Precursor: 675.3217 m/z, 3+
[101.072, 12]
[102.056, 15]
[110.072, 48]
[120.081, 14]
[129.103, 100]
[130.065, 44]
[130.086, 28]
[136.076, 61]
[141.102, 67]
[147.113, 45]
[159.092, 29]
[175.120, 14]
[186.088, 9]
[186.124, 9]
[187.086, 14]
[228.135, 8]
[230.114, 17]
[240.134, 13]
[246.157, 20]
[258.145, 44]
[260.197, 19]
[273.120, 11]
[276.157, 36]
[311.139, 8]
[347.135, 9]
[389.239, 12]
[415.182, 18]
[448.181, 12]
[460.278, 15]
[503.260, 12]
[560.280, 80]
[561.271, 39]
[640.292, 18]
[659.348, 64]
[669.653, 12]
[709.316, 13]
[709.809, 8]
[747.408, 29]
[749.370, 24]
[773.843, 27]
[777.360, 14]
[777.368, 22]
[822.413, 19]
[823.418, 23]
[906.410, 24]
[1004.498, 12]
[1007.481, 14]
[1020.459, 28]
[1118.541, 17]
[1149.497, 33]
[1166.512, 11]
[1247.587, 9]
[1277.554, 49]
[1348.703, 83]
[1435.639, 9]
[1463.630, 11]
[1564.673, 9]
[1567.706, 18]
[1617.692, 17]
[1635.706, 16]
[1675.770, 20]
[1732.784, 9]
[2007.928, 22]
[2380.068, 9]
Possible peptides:
1. K[+57.0215]YFSGHENEQWTAIEK (toss-up)
2. KYFSGH[+57.0215]ENEQWTAIEK (long shot)
3. [+57.0215]-KYFSGHENEQWTAIEK (long shot)
The fragments leave the site open.
Protein: Variant surface glycoprotein MITAT 1.2 (P26332)
Interpreted peaks for the leading candidate: 101.072 imm(Q) | 102.056 imm(E) | 110.072 imm(H) | 120.081 imm(F) | 129.103 y1-H2O | 130.086 y1-NH3 | 136.076 imm(Y) | 147.113 y1 | 159.092 imm(W) | 258.145 y2-H2O | 276.157 y2 | 311.139 YF internal | 389.239 y3 | 460.278 y4 | 669.653 p-NH3 3+ | 747.408 y6 | 749.370 a6 | 773.843 b12-H2O 2+ | 777.368 b6 | 906.410 b7 | 1004.498 y8 | 1020.459 b8 | 1118.541 y9 | 1149.497 b9 | 1247.587 y10 | 1277.554 b10 | 1435.639 a11 | 1463.630 b11 | 1564.673 b12 | 1617.692 b13-H2O | 1635.706 b13 | 1675.770 y14

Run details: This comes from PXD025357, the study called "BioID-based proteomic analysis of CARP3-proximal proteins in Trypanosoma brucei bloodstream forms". organism=Trypanosoma brucei. Conditions of this sample: material: cells; time: bloodstream form. The protease used was trypsin. Note that the instrument was Q Exactive. The peak lists were processed by MaxQuant, which moves fragments of known charge to their 1+ m/z.